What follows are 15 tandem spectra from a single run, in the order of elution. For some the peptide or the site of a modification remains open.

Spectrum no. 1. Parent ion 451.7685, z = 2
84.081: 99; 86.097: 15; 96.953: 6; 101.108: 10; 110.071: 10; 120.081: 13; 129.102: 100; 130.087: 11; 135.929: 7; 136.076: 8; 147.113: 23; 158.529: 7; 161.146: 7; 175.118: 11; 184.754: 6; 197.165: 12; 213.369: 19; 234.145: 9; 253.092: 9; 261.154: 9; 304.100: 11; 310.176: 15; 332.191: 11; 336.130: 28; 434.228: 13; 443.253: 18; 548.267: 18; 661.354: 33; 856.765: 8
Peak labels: immonium K-NH3 (84.081); immonium L/I (86.097); a1 (101.108); y1-H2O (129.102); y1-NH3 (130.087); y1 (147.113); y3 (261.154); y4 (332.191); precursor-NH3++ (443.253); y6 (548.267); y7 (661.354)
Likeliest peptide: KLISEAGGK
Reliability: 0.95
Precursor error: -0.9 ppm; Matched intensity: 64%

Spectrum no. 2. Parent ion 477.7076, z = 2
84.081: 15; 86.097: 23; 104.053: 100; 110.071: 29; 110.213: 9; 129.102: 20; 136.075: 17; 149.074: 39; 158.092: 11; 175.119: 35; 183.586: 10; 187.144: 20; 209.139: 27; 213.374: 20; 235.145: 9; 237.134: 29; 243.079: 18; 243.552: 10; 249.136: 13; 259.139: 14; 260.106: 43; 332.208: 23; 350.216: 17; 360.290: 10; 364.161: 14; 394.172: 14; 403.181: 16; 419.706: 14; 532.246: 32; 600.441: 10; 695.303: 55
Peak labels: immonium M (104.053); immonium Y (136.075); y1-NH3 (158.092); y1 (175.119); b2-NH3 (243.079); b2 (260.106); y7-H2O++ (403.181); y5 (532.246); y6 (695.303)
Likeliest peptide: MQYGGQDR
Reliability: 0.70

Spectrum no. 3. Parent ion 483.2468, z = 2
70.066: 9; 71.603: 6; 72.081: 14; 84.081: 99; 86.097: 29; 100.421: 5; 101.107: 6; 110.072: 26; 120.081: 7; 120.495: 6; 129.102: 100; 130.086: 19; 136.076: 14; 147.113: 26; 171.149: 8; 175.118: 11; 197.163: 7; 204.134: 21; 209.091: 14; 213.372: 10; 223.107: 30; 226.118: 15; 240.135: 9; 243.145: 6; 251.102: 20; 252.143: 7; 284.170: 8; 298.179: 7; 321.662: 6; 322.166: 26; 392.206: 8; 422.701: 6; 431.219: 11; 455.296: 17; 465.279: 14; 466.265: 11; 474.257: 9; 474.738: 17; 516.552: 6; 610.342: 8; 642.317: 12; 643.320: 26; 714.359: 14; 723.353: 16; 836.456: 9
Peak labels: no ion series assigned
Likeliest peptide: unidentified

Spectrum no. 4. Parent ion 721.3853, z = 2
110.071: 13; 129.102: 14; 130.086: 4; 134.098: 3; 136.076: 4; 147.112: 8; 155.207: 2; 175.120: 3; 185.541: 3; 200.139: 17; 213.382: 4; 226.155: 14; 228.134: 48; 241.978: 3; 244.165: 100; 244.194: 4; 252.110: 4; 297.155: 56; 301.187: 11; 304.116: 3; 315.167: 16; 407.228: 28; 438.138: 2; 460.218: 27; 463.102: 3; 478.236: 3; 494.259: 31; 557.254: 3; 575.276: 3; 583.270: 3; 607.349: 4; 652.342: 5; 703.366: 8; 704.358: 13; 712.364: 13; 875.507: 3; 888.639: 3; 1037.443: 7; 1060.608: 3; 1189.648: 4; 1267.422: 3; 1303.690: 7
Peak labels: no ion series assigned
Likeliest peptide: unknown

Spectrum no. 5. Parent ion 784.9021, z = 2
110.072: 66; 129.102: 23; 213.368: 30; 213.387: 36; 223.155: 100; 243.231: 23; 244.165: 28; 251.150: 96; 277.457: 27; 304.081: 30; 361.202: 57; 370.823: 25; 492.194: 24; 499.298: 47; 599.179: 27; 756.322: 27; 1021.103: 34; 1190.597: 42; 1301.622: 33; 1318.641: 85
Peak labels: immonium H (110.072); a2 (223.155); b2 (251.150); b3-H2O (361.202); y4 (499.298); y10 (1190.597); y11-NH3 (1301.622); y11 (1318.641)
Likeliest peptide: HLQNTANQYPINR
Reliability: 0.90
Precursor error: +2.6 ppm; Matched intensity: 61%

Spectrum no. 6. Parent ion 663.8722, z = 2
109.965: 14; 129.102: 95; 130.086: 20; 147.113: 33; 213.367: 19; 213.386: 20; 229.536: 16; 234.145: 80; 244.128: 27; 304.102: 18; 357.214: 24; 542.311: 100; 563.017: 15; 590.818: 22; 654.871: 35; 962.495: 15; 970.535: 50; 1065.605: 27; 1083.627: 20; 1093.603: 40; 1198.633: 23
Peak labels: no ion series assigned
Likeliest peptide: unknown

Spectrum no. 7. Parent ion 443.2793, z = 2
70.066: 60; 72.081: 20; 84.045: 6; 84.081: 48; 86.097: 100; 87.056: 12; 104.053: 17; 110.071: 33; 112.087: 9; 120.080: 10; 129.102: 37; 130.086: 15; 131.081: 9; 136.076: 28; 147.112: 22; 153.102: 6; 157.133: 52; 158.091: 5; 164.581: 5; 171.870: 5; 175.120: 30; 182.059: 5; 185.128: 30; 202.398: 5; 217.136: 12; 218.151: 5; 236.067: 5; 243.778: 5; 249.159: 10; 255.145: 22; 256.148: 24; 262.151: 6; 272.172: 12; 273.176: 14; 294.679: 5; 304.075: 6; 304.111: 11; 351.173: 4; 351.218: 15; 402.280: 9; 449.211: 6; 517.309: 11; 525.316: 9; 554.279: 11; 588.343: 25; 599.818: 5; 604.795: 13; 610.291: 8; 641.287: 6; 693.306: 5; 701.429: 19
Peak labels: immonium V (72.081); immonium K-NH3 (84.081); immonium L/I (86.097); immonium R-NH3 (112.087); a2 (157.133); y1-NH3 (158.091); y1 (175.120); b2 (185.128); y5++ (294.679); y6++ (351.218); y3 (402.280); y4 (517.309); y5 (588.343); y6 (701.429)
Likeliest peptide: ALLADVKR
Reliability: 0.80

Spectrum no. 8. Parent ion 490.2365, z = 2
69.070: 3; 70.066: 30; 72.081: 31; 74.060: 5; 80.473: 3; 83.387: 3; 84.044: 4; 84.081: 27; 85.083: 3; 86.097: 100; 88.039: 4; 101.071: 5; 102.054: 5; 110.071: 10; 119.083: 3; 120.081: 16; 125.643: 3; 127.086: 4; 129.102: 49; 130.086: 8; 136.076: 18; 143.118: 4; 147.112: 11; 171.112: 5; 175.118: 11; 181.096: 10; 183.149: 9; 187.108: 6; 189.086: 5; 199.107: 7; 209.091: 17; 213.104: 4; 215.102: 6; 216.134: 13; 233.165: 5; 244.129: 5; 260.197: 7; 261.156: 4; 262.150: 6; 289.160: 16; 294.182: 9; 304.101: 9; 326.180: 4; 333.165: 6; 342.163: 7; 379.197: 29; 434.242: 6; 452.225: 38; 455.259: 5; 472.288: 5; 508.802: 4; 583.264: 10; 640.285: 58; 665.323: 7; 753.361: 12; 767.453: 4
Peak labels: immonium P (70.066); immonium E-H2O (84.044); immonium L/I (86.097); a1 (102.054); immonium Y (136.076); internal IG-CO (143.118); internal IG (171.112); y1 (175.118); a2 (199.107); b2-H2O (209.091); y3 (289.160); b4-H2O (379.197); y4 (452.225); y5 (583.264); y6 (640.285); y7 (753.361)
Likeliest peptide: EPIGMYGGR
Reliability: 0.95
Precursor error: -0.9 ppm; Matched intensity: 52%

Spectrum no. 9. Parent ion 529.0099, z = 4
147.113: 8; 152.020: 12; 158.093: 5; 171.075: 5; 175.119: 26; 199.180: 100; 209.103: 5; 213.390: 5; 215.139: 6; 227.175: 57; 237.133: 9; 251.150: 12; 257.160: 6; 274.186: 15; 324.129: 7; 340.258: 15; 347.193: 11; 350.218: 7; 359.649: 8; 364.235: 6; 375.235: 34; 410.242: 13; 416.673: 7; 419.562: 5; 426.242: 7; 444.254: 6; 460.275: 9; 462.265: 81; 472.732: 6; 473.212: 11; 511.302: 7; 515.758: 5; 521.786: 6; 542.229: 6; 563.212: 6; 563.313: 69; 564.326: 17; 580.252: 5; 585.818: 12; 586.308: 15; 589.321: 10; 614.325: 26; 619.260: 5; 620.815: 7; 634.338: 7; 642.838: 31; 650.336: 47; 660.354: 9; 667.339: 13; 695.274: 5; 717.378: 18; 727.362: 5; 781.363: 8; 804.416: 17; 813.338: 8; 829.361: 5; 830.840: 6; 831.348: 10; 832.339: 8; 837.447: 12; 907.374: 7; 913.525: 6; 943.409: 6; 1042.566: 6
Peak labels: no ion series assigned
Likeliest peptide: no confident match

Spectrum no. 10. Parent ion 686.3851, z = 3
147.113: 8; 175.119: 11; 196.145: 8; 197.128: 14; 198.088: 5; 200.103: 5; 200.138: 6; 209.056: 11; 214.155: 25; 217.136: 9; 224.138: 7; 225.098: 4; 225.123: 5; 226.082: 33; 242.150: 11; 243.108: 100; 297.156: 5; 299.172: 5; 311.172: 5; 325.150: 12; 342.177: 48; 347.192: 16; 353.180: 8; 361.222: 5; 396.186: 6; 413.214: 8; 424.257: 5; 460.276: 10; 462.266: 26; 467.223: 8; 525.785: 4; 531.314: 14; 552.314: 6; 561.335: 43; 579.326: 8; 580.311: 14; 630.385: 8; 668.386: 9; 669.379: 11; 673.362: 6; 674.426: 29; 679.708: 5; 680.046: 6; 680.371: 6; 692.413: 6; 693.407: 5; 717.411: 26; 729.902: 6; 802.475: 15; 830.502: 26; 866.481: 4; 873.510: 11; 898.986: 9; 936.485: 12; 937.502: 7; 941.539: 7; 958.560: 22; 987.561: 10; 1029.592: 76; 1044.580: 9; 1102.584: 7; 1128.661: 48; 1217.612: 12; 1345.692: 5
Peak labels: y1 (175.119); a2 (214.155); b2-H2O (224.138); b2-NH3 (225.123); b2 (242.150); b3-NH3 (353.180); y3 (361.222); y4 (462.266); b4-NH3 (467.223); y5 (561.335); b5-H2O (579.326); b5-NH3 (580.311); y6 (674.426); precursor-H2O+++ (680.371); b6-H2O (692.413); y7 (802.475)
Likeliest peptide: QIQNIIKESNSQIVTVSR
Reliability: 0.90
Precursor error: +2.8 ppm; Matched intensity: 25%
Likely co-fragmented peptide: NQVAQLSVAIAEK, 2+, precursor 685.88. Ions: y1 (147.113); b2 (243.108); b3 (342.177); y3 (347.192); b4 (413.214); y4 (460.276); y5 (531.314); y6 (630.385); y7 (717.411); y8 (830.502); y9 (958.560); y10 (1029.592); y11 (1128.661)

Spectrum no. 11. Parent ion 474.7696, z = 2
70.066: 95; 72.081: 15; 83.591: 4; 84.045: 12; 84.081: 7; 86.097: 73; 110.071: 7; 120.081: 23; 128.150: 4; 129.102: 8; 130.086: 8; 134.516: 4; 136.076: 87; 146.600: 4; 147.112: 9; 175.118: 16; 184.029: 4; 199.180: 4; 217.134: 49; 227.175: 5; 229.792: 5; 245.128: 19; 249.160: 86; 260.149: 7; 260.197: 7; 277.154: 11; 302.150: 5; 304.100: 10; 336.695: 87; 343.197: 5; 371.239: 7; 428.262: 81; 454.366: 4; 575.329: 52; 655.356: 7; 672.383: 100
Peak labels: immonium P (70.066); immonium V (72.081); immonium L/I (86.097); immonium F (120.081); immonium Y (136.076); y1 (175.118); internal PF-CO (217.134); internal PF (245.128); a2 (249.160); b2 (277.154); internal PFG (302.150); y6++ (336.695); y3 (371.239); y4 (428.262); y5 (575.329); y6-NH3 (655.356); y6 (672.383)
Likeliest peptide: YLPFGPVR
Reliability: 0.90
Precursor error: +1.9 ppm; Matched intensity: 87%

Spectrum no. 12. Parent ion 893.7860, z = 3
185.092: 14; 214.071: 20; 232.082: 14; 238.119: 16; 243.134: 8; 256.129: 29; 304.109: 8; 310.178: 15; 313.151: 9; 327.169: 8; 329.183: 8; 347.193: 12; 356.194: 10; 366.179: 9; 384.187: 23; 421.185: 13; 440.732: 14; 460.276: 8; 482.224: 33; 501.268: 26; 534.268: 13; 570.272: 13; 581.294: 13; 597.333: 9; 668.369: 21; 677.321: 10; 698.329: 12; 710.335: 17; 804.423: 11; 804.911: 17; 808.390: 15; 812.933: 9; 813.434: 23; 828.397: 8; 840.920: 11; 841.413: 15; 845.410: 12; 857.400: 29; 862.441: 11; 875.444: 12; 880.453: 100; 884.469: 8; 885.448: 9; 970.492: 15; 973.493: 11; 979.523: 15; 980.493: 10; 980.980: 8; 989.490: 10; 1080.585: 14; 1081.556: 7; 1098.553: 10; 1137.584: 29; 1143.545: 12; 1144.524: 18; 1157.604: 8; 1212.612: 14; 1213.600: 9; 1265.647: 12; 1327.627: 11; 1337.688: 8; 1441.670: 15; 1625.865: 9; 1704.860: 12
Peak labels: b2 (185.092); b3-H2O (238.119); b3 (256.129); b4 (313.151); a5 (356.194); b5-H2O (366.179); b5 (384.187); b6 (570.272); b7 (698.329); y15-H2O++ (710.335); b9 (989.490); y24++ (1212.612)
Likeliest peptide: SPAGAWQYKPVGDAGAGTVPDAHIEGK
Reliability: 0.80

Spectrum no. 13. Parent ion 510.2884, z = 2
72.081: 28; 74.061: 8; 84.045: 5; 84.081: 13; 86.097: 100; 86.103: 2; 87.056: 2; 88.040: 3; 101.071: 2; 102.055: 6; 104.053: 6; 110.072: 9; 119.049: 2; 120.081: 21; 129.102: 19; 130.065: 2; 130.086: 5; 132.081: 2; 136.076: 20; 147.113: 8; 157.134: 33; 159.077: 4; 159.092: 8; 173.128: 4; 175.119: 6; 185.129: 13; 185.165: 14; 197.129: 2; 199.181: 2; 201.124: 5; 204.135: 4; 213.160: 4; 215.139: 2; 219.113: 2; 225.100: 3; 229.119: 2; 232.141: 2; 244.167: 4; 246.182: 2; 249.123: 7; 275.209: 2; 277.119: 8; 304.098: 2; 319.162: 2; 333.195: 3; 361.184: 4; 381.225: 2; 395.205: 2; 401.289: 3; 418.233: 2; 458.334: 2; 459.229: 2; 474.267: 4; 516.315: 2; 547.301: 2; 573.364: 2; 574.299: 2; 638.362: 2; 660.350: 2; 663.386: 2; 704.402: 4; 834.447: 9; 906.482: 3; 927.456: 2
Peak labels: immonium V (72.081); immonium K-NH3 (84.081); immonium L/I (86.097); immonium D (88.040); immonium M (104.053); y1-H2O (129.102); y1-NH3 (130.086); y1 (147.113); a2 (157.134); b2 (185.129); internal VL-CO (185.165); internal VL (213.160); y2 (246.182); y4 (458.334); internal MDVL (459.229); y5 (573.364); y6 (704.402); y8 (906.482)
Likeliest peptide: LAMMDVLVK
Reliability: 0.90
Precursor error: +6.6 ppm; Matched intensity: 58%

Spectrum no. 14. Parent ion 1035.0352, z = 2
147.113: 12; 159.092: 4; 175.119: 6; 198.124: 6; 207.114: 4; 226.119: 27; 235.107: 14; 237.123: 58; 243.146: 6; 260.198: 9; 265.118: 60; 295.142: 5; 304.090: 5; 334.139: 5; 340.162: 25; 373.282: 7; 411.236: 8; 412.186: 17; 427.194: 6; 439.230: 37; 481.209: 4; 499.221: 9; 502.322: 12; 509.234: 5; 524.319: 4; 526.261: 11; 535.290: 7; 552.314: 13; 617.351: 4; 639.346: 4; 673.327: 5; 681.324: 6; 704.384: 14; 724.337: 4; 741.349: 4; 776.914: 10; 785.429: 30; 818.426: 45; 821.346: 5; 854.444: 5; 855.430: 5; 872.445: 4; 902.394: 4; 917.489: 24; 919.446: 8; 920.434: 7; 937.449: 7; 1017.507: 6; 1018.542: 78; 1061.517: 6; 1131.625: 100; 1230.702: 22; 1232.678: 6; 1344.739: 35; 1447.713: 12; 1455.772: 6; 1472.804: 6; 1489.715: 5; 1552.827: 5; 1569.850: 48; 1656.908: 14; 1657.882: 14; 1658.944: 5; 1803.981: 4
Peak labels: y1 (147.113); internal PQ-CO (198.124); internal FS-CO (207.114); internal PQ (226.119); internal FS (235.107); a2 (237.123); y2 (260.198); b2 (265.118); internal PQN (340.162); y3 (373.282); b3 (412.186); internal SPQN (427.194); internal PQNV (439.230); b4-H2O (481.209); b4 (499.221); y4 (502.322); internal PQNVI (552.314); y5 (617.351); y6 (704.384); b6 (724.337); y14-NH3++ (776.914); y14++ (785.429); y7 (818.426); b7-NH3 (821.346); y8 (917.489); b8-H2O (919.446); b8 (937.449); y9 (1018.542); y10 (1131.625); y11 (1230.702); y12 (1344.739); y13-NH3 (1455.772); y13 (1472.804); y14-NH3 (1552.827); y14 (1569.850)
Likeliest peptide: TYFSPQNVITVNSDELLK via the M+1 peak
Reliability: 0.90
Matched intensity: 81%

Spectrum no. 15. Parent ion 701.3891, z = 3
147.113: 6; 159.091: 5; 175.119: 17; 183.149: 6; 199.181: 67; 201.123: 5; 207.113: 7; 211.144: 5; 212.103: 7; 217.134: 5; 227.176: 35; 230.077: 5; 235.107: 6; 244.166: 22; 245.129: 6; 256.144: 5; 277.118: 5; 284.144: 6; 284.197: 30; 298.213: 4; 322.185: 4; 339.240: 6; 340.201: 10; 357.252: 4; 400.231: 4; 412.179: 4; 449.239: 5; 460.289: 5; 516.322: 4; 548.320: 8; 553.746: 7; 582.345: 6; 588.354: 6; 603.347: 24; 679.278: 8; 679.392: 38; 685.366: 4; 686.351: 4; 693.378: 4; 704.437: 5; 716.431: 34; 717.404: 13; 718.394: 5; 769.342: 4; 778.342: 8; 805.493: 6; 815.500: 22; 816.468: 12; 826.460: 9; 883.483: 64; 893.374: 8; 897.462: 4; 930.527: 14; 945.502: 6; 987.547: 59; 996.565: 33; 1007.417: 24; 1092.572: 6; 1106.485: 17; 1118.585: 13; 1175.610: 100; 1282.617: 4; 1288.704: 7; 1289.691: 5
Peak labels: y1 (147.113); immonium W (159.091); a2 (199.181); b2 (227.176); y2 (244.166); b3 (298.213); y3-H2O (339.240); y3 (357.252); y6 (704.437)
Likeliest peptide: ILAPWPNAEASFTYALIPK
Reliability: 0.60

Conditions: The sample was obtained from Maribacter sp. MAR_2009_72. The sample: strain: MAR_2009_72 (DSM 29384); material: cells; medium: HaHa_100V with 0.3 g/L casamino acids; treatment: galactose; dose: 2 g/L; time: harvest at OD600 0.25. Proteins were subjected to digestion with trypsin. Precursors were fragmented using HCD; instrument: Q Exactive HF.